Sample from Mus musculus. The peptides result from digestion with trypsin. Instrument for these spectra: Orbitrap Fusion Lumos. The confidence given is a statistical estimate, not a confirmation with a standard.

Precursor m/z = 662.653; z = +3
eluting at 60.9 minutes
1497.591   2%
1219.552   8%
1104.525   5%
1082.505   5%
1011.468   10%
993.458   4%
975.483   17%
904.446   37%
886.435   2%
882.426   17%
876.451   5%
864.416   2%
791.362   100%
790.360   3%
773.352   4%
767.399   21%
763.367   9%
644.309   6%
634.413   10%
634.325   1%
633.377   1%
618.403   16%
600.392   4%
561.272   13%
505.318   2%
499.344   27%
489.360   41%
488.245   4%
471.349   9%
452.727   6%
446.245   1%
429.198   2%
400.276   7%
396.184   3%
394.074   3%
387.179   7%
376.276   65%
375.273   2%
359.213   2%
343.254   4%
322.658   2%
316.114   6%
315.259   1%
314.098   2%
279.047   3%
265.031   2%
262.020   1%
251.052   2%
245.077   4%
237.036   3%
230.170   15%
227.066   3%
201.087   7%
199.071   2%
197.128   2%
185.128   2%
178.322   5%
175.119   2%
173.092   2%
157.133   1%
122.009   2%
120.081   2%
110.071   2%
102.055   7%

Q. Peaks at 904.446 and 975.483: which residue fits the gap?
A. Observed difference: 71.037. Matching residue: alanine (A). Residue mass: 71.037.

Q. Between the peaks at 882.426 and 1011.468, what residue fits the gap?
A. Taking the difference yields 129.042, in agreement with glutamate (E), residue mass 129.043.

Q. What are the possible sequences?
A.
#1 (tmt)-ESN(deam)TELAEDC(mmts)EIK(tmt) [firm]

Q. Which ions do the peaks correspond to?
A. 102.06 = immonium E, 157.13 = int. LA-CO, 173.09 = int. AE-CO, 185.13 = int. LA, 201.09 = int. AE, 227.07 = int. ED-H2O, 230.17 = cleaved tag, 237.04 = int. DC(mmts)-CO, 245.08 = int. ED, 251.05 = int. C(mmts)E-CO, 265.03 = int. DC(mmts), 279.05 = int. C(mmts)E, 316.11 = int. AED, 359.21 = b1, 376.28 = y1, 394.07 = int. EDC(mmts), 429.20 = int. LAED, 446.25 = b2, 471.35 = y2-H2O, 489.36 = y2, 561.27 = b3, 600.39 = y3-H2O, 618.40 = y3, 644.31 = b4-H2O, 763.37 = a5, 767.40 = y4, 773.35 = b5-H2O, 791.36 = b5, 864.42 = y5-H2O, 876.45 = a6, 882.43 = y5, 886.44 = b6-H2O, 904.45 = b6, 975.48 = b7, 993.46 = y6-H2O, 1011.47 = y6, 1082.51 = y7, 1104.53 = b8, 1219.55 = b9, 1497.59 = b11

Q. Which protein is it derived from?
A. Kininogen-1 (Kng1, O08677), residues 330 to 342.

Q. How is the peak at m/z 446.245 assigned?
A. The identity of the m/z 446.245 peak is b2: the first 2 residues (ES), charge 1+.